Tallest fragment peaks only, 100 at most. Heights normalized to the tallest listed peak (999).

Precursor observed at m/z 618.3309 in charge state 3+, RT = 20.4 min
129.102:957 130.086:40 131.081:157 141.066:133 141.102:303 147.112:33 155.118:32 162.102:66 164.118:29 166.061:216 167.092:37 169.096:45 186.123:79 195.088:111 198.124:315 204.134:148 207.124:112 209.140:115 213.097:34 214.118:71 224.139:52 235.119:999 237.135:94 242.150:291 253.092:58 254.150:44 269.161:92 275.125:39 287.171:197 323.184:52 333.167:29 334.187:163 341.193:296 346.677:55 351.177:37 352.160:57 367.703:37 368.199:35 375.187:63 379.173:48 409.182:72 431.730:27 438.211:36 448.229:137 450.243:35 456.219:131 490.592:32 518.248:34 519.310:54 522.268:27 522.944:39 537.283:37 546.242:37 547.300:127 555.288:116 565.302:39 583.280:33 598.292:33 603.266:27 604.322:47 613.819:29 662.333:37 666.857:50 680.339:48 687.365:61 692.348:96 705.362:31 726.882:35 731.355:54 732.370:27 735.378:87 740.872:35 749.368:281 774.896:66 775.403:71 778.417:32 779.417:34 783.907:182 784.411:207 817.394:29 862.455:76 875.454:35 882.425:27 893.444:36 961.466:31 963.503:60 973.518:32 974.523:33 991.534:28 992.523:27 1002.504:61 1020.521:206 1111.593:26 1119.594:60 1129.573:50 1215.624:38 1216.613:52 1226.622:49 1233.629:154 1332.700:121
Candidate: (cam)-TKPHVNVGTIGHVDHGK (possible); else TK(cam)PHVNVGTIGHVDHGK (unlikely)
The peaks do not settle the modification site.
Marked peaks, assuming the first:
| m/z | ion |
|---|---|
| 129.102 | y1-H2O |
| 341.193 | y3 |
| 749.368 | y7 |
| 784.411 | y15++ M+1 |
| 1020.521 | y10 |
| 287.171 | b2 |
| 783.907 | y15++ |
| 334.187 | internal PHV |
| 131.081 | a1 |
| 1233.629 | y12 |
| 204.134 | y2 |
| 448.229 | internal PHVN |
| 456.219 | y4 |
| 547.300 | internal PHVNV |
| 1332.700 | y13 |
| 555.288 | y5 |
| 692.348 | y6 |
| 269.161 | b2-H2O |
| 735.378 | y14++ |
| 186.123 | y2-H2O |
| 862.455 | y8 |
| 409.182 | internal GHVD |
| 775.403 | y15-NH3++ |
| 774.896 | y15-H2O++ |
| 375.187 | y7++ |
| 1002.504 | y10-H2O |
| 963.503 | y9 |
| 1119.594 | y11 |
| 352.160 | internal HVD |
| 346.677 | y6++ |
| 731.355 | y7-H2O |
| 1216.613 | y12-NH3 |
| 323.184 | y3-H2O |
| 666.857 | y13++ |
| 604.322 | internal PHVNVG |
| 130.086 | y1-NH3 |
| 522.944 | y15+++ |
| 1215.624 | y12-H2O |
| 367.703 | b6++ |
| 537.283 | y5-H2O |
| 351.177 | internal HVN |
| 438.211 | y4-H2O |
| 450.243 | internal HVNV |
| 147.112 | y1 |
| 974.523 | b9-H2O M+1 |
| 490.592 | y14+++ |
| 973.518 | b9-H2O |
| 991.534 | b9 |
| 431.730 | y8++ |

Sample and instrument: The sample analysed here came from Escherichia coli. The protease used was trypsin. Which instrument and fragmentation? Q Exactive and HCD.